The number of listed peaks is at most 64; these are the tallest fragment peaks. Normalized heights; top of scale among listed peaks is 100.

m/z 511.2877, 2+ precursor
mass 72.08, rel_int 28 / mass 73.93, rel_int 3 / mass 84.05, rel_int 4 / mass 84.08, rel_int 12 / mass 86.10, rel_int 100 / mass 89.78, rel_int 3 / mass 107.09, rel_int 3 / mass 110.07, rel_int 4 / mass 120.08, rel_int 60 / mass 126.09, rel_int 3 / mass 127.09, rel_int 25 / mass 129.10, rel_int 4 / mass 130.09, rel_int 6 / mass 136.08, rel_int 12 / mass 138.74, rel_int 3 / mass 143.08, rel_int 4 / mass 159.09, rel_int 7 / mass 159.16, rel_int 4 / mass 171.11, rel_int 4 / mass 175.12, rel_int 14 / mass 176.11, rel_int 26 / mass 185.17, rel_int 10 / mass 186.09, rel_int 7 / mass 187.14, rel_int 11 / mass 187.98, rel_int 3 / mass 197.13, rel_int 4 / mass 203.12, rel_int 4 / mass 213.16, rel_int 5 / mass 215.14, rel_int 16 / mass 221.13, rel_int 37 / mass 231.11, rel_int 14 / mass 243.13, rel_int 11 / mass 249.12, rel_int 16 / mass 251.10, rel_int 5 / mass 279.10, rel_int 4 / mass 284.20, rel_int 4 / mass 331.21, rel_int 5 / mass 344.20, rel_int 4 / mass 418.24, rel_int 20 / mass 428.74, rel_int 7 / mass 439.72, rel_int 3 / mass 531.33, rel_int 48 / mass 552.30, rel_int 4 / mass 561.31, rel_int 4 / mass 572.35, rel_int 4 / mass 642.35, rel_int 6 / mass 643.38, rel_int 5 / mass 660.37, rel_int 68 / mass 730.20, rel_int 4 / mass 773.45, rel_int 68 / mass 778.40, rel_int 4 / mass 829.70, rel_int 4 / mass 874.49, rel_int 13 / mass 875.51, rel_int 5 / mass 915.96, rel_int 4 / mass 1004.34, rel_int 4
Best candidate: FTIELSGVR [99%]
PTMs: none
Molecular formula: C46H76N12O14
Error: +0.4 ppm
Backbone bonds with an ion: 7 of 8
Taxon: Pseudomonas aeruginosa
Precursor neutral mass: 1020.561 Da
Residues the ladder does not order: G7-V8
Annotation: 86.10 [L/I immonium], 773.45 [y7], 660.37 [y6], 120.08 [F immonium], 531.33 [y5], 221.13 [a2], 72.08 [V immonium], 418.24 [y4], 249.12 [b2], 215.14 [int TI], 231.11 [b2-H2O], 175.12 [y1], 874.49 [y8], 187.14 [int TI-CO], 243.13 [int IE], 428.74 [y8-H2O^2+], 642.35 [y6-H2O], 331.21 [y3], 344.20 [b3-H2O], 197.13 [int TI-H2O], 84.05 [E-H2O immonium]

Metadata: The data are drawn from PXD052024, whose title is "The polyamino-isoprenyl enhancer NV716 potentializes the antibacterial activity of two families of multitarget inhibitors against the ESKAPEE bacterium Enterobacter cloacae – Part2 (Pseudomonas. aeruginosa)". The biological source of the sample is Pseudomonas aeruginosa BWHPSA046. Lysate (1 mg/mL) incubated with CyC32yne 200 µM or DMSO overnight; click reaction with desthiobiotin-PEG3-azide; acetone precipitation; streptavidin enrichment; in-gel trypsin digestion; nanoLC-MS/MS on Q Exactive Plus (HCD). Conditions of this sample: strain: PAO1; material: total cell lysate; extract: streptavidin enrichment of desthiobiotin-clicked proteins. Proteolysis: trypsin. Instrument used: Q Exactive Plus. Peaks come from MaxQuant's processed lists, in which most multiply charged fragments are given as 1+.